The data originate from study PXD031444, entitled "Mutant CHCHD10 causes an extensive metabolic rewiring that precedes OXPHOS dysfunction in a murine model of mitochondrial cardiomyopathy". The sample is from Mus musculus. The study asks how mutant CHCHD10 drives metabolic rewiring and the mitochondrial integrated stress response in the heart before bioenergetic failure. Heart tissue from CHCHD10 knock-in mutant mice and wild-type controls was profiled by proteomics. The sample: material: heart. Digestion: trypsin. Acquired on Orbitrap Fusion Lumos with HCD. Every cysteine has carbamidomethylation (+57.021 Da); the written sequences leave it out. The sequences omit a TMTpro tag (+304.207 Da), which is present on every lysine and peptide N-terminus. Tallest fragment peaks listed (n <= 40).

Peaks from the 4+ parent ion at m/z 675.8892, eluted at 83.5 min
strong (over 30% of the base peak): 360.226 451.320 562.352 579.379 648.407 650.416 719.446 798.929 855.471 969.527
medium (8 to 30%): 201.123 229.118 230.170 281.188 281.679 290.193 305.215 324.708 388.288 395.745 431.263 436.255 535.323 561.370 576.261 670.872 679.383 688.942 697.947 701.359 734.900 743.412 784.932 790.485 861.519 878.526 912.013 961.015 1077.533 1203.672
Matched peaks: 201.123 internal VE-CO | 229.118 internal VE | 281.679 y2-NH3++ | 290.193 y2++ | 305.215 tag ion | 436.255 b1+ | 451.320 y1+ | 535.323 b2+ | 561.370 y2-H2O+ | 562.352 y2-NH3+ | 579.379 y2+ | 648.407 b3+ | 650.416 y3+ | 670.872 b11++ | 719.446 b4+ | 734.900 b12++ | 790.485 b5+ | 798.929 b13++ | 855.471 b14++ | 861.519 b6+ | 878.526 y5+ | 912.013 b15++ | 961.015 b16-NH3++ | 969.527 b16++ | 1203.672 b10+
Best match: MVLAAAGGVEHQQLLDLAQK, probability 99%
Mods: only the fixed ones | Elemental formula: C107[13C]14H204N28[15N]4O34S | Calculated mass: 2699.5290 Da | Error: -0.5 ppm | Share of listed intensity explained: 78% | Backbone bonds with an ion: 16 of 19 | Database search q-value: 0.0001 | Source protein: Cytochrome b-c1 complex subunit 1, mitochondrial (Uqcrc1, Q9CZ13) | Protein positions: 229-248 | Taxon: Mus musculus | Stretches of unproven order: G7-E10